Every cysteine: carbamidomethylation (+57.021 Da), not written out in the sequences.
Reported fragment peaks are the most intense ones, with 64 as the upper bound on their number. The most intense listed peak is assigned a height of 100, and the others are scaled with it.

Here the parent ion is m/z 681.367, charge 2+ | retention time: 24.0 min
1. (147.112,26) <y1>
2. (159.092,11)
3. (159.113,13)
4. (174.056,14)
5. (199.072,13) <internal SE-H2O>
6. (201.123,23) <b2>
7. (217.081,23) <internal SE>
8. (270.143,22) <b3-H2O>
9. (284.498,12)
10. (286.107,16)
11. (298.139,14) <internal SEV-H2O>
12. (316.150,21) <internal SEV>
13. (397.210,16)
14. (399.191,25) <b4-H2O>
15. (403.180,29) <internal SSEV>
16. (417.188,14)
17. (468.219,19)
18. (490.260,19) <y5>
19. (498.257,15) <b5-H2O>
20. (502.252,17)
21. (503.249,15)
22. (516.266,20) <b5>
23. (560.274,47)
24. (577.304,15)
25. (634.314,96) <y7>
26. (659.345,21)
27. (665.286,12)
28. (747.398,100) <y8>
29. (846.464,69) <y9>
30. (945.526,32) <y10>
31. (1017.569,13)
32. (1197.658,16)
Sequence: LSSEVVIGSGNTAK (confidence 99%)
Elemental formula: C57H100N16O22
Calculated monoisotopic mass: 1360.7198 Da
Intensity explained: 67%
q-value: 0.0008
Observed mass: 1360.719 Da
Cleavage: one end was not made by the enzyme
Order taken from the database: L1-S2, S3-E4, G8-S9, G10-A13

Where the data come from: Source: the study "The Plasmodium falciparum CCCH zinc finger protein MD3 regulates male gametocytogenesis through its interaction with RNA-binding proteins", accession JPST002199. Sample details: organism: Plasmodium falciparum. For digestion, trypsin was used. Fragmentation: HCD.